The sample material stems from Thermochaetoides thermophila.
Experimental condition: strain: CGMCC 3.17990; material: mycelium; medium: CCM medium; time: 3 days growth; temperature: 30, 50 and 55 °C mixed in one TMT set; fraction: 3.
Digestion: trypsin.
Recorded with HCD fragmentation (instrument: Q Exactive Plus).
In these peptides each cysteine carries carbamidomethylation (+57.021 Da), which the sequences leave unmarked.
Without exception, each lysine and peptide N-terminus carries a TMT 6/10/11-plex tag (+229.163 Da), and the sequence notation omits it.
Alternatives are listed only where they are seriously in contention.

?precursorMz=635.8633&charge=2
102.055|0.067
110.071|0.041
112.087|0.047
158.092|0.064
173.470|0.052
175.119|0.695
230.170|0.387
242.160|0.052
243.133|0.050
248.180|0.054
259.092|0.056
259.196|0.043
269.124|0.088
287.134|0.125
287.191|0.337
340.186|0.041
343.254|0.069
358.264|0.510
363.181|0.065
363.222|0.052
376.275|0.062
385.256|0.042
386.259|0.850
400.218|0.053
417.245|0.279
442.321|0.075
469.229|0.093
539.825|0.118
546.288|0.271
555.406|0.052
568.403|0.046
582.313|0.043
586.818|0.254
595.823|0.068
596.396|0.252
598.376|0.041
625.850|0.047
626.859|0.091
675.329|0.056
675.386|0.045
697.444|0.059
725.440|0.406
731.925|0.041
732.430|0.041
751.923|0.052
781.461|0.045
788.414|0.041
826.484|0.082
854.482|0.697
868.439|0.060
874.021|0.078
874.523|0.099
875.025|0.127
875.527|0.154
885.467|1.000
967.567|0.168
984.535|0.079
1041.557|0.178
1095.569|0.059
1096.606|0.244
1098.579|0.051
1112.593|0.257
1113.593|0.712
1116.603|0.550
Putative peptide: GVPIEEIER (99%)
Molecular formula: C53[13C]4H96N13[15N]O18 | Precursor error: -0.9 ppm | Share of listed intensity explained: 66% | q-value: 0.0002 | Protein match: Glycerol-3-phosphate dehydrogenase [NAD(+)] (CTHT_0056030, G0SC59) | Protein positions: 345-353 | Taxon: Chaetomium thermophilum | Residues the ladder does not order: none
Matched peaks:
- 102.055: imm E
- 112.087: imm R-NH3
- 158.092: y1-NH3
- 175.119: y1
- 230.170: whole tag
- 243.133: internal-IE
- 259.092: internal-EE
- 259.196: a1
- 287.134: y2-NH3
- 287.191: b1
- 340.186: internal-PIE
- 358.264: a2
- 386.259: b2
- 400.218: y3-NH3
- 417.245: y3
- 469.229: internal-PIEE
- 546.288: y4
- 568.403: a4
- 582.313: internal-PIEEI
- 596.396: b4
- 626.859: p-H2O²⁺
- 675.329: y5
- 697.444: a5
- 725.440: b5
- 788.414: y6
- 826.484: a6
- 854.482: b6
- 868.439: y7-NH3
- 885.467: y7
- 967.567: b7
- 984.535: y8
- 1096.606: b8